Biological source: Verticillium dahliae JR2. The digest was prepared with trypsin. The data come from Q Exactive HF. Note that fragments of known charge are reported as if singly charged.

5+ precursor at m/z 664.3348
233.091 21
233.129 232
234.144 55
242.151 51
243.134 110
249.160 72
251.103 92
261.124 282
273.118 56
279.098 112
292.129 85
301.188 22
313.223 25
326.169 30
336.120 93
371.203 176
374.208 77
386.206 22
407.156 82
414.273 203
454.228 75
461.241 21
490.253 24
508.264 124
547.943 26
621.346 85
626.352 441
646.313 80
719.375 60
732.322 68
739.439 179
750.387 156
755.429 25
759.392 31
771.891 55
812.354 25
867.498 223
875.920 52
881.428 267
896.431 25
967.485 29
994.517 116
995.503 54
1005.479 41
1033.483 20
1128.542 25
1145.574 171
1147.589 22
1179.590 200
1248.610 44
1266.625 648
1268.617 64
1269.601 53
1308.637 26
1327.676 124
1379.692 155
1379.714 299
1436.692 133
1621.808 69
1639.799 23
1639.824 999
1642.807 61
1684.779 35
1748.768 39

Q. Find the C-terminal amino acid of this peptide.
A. Lysine, written K.

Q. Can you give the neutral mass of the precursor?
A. The expression (m/z − 1.00728) × 5 evaluates to 3316.638 Da.

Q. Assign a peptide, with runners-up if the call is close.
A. KATLPDLQYDYGALEPYISGQIMELHHSK - 0.99

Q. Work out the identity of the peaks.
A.
PY-CO internal 233.13
y2 234.14
LQ internal 242.15
LE internal 243.13
YD-CO internal 251.10
PY internal 261.12
SGQ internal 273.12
YD internal 279.10
QY internal 292.13
b3 301.19
LPD internal 326.17
DYG internal 336.12
y3 371.20
PYI internal 374.21
ISGQ internal 386.21
QYD internal 407.16
b4 414.27
PDLQ internal 454.23
PYIS internal 461.24
y4-H2O 490.25
y4 508.26
y5 621.35
b6 626.35
b11-NH3++ 646.31
PDLQYD internal 732.32
b7 739.44
y6 750.39
y13++ 771.89
b8 867.50
y15-H2O++ 875.92
y7 881.43
y8 994.52
b10-NH3 1128.54
b10 1145.57
y10 1179.59
y11-H2O 1248.61
y11 1266.63
b11 1308.64
y12 1379.71
b13 1436.69
y14-H2O 1621.81
y14 1639.82